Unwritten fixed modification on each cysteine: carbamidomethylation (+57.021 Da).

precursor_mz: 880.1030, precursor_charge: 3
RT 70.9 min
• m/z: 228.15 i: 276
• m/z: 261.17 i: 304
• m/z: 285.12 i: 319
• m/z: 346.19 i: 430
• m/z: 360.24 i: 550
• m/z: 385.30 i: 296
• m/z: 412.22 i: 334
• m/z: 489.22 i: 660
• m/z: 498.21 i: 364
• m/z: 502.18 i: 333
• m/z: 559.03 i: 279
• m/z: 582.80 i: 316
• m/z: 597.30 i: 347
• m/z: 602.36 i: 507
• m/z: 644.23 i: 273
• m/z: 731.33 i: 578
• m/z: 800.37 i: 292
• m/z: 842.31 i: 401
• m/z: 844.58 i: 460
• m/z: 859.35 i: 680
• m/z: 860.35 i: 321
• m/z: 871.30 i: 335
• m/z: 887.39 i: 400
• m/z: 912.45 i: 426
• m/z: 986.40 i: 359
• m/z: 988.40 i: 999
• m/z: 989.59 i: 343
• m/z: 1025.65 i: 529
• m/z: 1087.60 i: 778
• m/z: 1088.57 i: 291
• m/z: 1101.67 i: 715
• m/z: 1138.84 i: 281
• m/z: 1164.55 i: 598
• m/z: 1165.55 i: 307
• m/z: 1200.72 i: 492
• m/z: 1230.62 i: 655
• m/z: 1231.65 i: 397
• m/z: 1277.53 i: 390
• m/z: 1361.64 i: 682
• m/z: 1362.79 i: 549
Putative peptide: LNGLSSSVEYNIMELEQELENVK
Chance of being right: 99%
Mods: none
Elemental formula: C113H184N28O42S
Calculated monoisotopic mass: 2637.2844 Da
Bond coverage: 12 of 22
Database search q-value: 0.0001
Species: Homo sapiens
Observed mass: 2637.287 Da
Order not shown by the fragments: L1-G3, L4-E9, Y10-N11, N21-K23
Fragment assignments:
360.24	y3+ +NVK
489.22	y4+ +E
602.36	y5+ +L
731.33	y6+ +E
859.35	y7+ +Q
988.40	y8+ +E
1101.67	y9+ +L
1230.62	y10+ +E
1361.64	y11+ +M
285.12	b3+ +LNG
887.39	b9+
1164.55	b11+ +YN
582.80	b11++
1277.53	b12+ +I
228.15	b2+ or y2-H2O+
860.35	y7+ isotope
989.59	y8+ isotope
1165.55	b11+ isotope
1231.65	y10+ isotope
1362.79	y11+ isotope

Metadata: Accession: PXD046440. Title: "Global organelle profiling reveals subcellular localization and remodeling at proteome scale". The study covers Homo sapiens and Human coronavirus OC43. Conditions of this sample: strain: HEK293; material: cells. Protein digestion was performed with trypsin. Peptides were fragmented with HCD and the spectra were recorded on Orbitrap Fusion Lumos. Expect fragment mass errors of up to 0.5 m/z.